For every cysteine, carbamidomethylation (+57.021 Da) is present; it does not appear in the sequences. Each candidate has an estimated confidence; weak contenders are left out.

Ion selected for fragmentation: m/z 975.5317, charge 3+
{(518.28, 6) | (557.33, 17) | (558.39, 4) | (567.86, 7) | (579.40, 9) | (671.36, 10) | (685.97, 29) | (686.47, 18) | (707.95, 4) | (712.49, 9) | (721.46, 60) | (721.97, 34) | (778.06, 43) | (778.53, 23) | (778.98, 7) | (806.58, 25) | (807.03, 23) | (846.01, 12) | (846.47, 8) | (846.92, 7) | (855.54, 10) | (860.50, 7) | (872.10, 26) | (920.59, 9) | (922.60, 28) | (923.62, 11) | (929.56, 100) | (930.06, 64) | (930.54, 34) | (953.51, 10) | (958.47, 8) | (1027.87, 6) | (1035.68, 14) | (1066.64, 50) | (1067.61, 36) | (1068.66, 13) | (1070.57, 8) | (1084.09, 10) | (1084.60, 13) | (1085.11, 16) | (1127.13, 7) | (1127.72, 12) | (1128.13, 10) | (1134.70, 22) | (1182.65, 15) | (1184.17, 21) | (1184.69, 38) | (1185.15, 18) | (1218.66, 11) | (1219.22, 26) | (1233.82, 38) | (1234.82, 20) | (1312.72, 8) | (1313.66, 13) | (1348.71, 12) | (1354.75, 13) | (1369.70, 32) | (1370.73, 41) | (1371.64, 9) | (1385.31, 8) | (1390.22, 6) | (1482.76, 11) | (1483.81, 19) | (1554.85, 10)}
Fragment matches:
m/z 557.33: y5
m/z 671.36: y6
m/z 855.54: y8
m/z 1066.64: y10
m/z 1312.72: y12
m/z 1369.70: y13
m/z 1482.76: y14
m/z 846.01: y16^2
m/z 579.40: b5
m/z 922.60: b8
m/z 1035.68: b9
m/z 518.28: b9^2
m/z 1134.70: b10
m/z 567.86: b10^2
m/z 1233.82: b11
m/z 1370.73: b12
m/z 721.46: b13^2
m/z 1554.85: b14
m/z 806.58: b15^2
m/z 872.10: b16^2
m/z 929.56: b17^2
m/z 1070.57: b20^2
m/z 1127.13: b21^2
m/z 1184.17: b22^2
m/z 712.49: b13-H2O^2
m/z 558.39: y5 iso1
m/z 923.62: b8 iso1
m/z 1067.61: y10 iso1
m/z 1234.82: b11 iso1
m/z 1371.64: b12 iso1
Best hit: RPIVIPMDIVVHAIGMDPNALNPEIAK with an M+1 precursor, about even, 50%; else RPIVIPMDIVVHAIGMDPN(deam)ALNPEIAK, less likely, 25%; else RPIVIPMDIVVHAIGMDPNALN(deam)PEIAK, less likely, 10%

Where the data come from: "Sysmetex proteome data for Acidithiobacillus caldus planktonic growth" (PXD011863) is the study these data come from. Sample species: Acidithiobacillus caldus. Sample details: material: planktonic cells. Digested with trypsin. The data come from LTQ Orbitrap Elite. Fragment tolerance: 0.5 m/z.